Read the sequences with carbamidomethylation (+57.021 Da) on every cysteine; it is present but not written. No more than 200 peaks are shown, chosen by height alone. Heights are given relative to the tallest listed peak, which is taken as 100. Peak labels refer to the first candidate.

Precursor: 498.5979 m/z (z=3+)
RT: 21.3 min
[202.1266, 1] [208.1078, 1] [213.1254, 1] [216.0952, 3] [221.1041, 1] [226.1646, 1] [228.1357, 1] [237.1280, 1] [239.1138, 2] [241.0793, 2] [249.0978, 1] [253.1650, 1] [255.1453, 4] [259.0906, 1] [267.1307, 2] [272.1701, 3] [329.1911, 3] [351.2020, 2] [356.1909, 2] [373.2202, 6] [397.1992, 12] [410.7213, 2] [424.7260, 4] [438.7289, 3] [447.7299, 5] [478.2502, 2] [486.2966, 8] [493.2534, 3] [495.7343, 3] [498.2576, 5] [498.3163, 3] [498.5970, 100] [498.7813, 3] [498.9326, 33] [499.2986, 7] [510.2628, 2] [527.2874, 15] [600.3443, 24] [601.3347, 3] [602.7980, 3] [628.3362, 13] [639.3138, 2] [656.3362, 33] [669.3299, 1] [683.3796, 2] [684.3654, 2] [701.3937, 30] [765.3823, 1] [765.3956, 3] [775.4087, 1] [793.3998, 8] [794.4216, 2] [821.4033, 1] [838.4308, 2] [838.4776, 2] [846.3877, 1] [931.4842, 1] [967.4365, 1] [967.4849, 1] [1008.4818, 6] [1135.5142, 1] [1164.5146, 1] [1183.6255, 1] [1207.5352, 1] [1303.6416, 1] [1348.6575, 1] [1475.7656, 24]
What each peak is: 272.1701 = y2, 373.2202 = y3, 486.2966 = y4, 600.3443 = y5, 701.3937 = y6, 351.2020 = y6++, 967.4849 = y8, 669.3299 = y11++, 527.2874 = b4, 656.3362 = b5, 793.3998 = b6, 397.1992 = b6++, 447.7299 = b7++, 1008.4818 = b8, 255.1453 = y2-NH3, 356.1909 = y3-NH3, 683.3796 = y6-H2O, 684.3654 = y6-NH3, 410.7213 = y7-H2O++, 253.1650 = b2-NH3, 510.2628 = b4-NH3, 639.3138 = b5-NH3, 495.7343 = b8-H2O++, 602.7980 = b10-H2O++, 499.2986 = a4, 628.3362 = a5, 765.3956 = a6, 498.5970 = prec+++, 216.0952 = internal TN, 221.1041 = internal HT-H2O, 228.1357 = internal NI, 239.1138 = internal HT, 241.0793 = internal EE-H2O, 259.0906 = internal EE, 498.9326 = prec+++ isotope
Top hit: RLQEEHTNITPR (confident)
Modified residues: none
Elemental formula: C62H104N22O21
Calculated monoisotopic mass: 1492.7746 Da
Error: -1.9 ppm
Share of listed intensity explained: 82%
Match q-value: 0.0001
Precursor neutral mass: 1492.772 Da
Residues the ladder does not order: L2-E4, P11-R12

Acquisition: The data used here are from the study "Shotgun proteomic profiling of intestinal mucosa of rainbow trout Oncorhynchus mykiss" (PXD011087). organism=Oncorhynchus mykiss. Conditions of this sample: material: posterior intestinal mucosa; treatment: Yersinia ruckeri biotype 1 (CSF007-82) bath exposure; time: 3 days post exposure; extract: FASP tryptic digest. The proteins were cleaved with trypsin. Measurements were performed with TripleTOF 5600 as the instrument.